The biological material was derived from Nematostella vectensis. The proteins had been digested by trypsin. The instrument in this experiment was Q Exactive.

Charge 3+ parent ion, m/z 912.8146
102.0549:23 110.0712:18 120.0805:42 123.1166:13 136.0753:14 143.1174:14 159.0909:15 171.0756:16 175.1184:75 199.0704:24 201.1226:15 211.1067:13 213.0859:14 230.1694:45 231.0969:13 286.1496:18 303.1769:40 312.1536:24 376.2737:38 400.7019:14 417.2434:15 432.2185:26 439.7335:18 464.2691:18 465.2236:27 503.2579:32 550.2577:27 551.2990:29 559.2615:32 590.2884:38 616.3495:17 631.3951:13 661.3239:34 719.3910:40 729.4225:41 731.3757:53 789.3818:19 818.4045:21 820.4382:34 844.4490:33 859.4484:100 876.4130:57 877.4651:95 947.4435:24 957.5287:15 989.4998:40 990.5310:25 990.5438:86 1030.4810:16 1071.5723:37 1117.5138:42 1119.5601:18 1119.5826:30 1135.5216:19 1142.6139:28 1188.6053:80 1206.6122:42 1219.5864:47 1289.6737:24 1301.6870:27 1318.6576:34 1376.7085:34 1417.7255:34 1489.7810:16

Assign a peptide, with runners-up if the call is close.
(tmt)-AYSPATGIESLVVTEISQASAEQR
Reliability: 99%
Not ruled out: none

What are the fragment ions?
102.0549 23 E immonium
110.0712 18 ?
120.0805 42 ?
123.1166 13 ?
136.0753 14 Y immonium
143.1174 14 ?
159.0909 15 ?
171.0756 16 ?
175.1184 75 y1
199.0704 24 ?
201.1226 15 internal SL
211.1067 13 ?
213.0859 14 internal TE-H2O
230.1694 45 tag ion
231.0969 13 internal TE
286.1496 18 y2-NH3
303.1769 40 y2
312.1536 24 ?
376.2737 38 ?
400.7019 14 ?
417.2434 15 ?
432.2185 26 y3
439.7335 18 ?
464.2691 18 b2
465.2236 27 ?
503.2579 32 y4
550.2577 27 ?
551.2990 29 b3
559.2615 32 ?
590.2884 38 y5
616.3495 17 ?
631.3951 13 ?
661.3239 34 y6
719.3910 40 b5
729.4225 41 ?
731.3757 53 ?
789.3818 19 y7
818.4045 21 ?
820.4382 34 b6
844.4490 33 ?
859.4484 100 b7-H2O
876.4130 57 y8
877.4651 95 b7
947.4435 24 ?
957.5287 15 ?
989.4998 40 y9
990.5310 25 ?
990.5438 86 b8
1030.4810 16 ?
1071.5723 37 ?
1117.5138 42 ?
1119.5601 18 ?
1119.5826 30 b9
1135.5216 19 ?
1142.6139 28 ?
1188.6053 80 b10-H2O
1206.6122 42 b10
1219.5864 47 y11
1289.6737 24 ?
1301.6870 27 b11-H2O
1318.6576 34 y12
1376.7085 34 ?
1417.7255 34 y13
1489.7810 16 ?

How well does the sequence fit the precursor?
Theoretical m/z 912.8133; mass error +1.4 ppm.

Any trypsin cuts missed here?
It has none.